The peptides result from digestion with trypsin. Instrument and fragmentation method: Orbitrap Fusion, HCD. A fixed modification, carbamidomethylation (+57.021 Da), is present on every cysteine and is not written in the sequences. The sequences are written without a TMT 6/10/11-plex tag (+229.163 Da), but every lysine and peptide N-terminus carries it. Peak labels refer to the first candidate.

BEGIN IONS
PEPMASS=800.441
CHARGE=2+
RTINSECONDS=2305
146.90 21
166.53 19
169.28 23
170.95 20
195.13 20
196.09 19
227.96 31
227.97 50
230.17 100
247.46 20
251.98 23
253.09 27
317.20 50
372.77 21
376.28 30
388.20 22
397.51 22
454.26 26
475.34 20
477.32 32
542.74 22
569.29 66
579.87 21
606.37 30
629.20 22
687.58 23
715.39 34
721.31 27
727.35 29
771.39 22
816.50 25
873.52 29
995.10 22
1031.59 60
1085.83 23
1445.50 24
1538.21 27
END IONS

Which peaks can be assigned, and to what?
230.17  tag ion
317.20  b1
376.28  y1
454.26  b2
477.32  y2
569.29  b3
606.37  y3
727.35  b5
816.50  y5
873.52  y6
1031.59  y8

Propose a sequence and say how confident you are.
SHDSAGPIETK
Assignment confidence: 99%
Competing matches: n/a

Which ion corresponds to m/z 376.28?
The ion y1 accounts for m/z 376.28: the last residue (K), charge 1+.

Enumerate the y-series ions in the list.
y1, y2, y3, y5, y6 and y8.

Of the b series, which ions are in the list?
b1, b2, b3 and b5.

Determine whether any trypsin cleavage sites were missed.
No missed cleavages.